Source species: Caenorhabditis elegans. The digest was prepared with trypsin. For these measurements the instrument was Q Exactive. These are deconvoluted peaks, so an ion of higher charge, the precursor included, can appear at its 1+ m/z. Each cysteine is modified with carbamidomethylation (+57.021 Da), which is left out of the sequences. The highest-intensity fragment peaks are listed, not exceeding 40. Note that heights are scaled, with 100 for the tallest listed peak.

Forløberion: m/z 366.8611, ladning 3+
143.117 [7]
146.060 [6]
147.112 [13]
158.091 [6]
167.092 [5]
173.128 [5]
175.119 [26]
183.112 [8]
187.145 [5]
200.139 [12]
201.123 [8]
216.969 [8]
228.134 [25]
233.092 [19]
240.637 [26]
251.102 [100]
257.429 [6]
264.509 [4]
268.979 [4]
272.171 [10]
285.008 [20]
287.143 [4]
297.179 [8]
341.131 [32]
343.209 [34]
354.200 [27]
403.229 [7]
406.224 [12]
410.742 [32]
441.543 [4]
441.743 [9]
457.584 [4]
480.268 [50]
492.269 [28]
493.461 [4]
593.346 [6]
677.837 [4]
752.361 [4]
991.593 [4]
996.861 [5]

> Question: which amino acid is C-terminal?
The residue is arginine (R).

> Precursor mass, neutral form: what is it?
1097.561 Da = 3 × (m/z − 1.00728).

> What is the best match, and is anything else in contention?
DYLNIHAPR
Est. probability: 0.99
Close rivals: -

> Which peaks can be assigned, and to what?
* 175.12 = y1+
* 272.17 = y2+
* 343.21 = y3+
* 480.27 = y4+
* 240.64 = y4++
* 593.35 = y5+
* 297.18 = y5++
* 354.20 = y6++
* 410.74 = y7++
* 492.27 = y8++
* 158.09 = y1-NH3+
* 251.10 = a2+
* 200.14 = int LN-CO
* 228.13 = int LN

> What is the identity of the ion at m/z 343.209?
Ion y3+ is the peak at m/z 343.209: the last 3 residues (APR), charge 1+.

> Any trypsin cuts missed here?
No, none.

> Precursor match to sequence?
By calculation the m/z is 366.8612, which means an error of -0.3 ppm.

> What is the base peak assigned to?
m/z 251.102: a2+, the first 2 residues (DY), charge 1+, minus CO.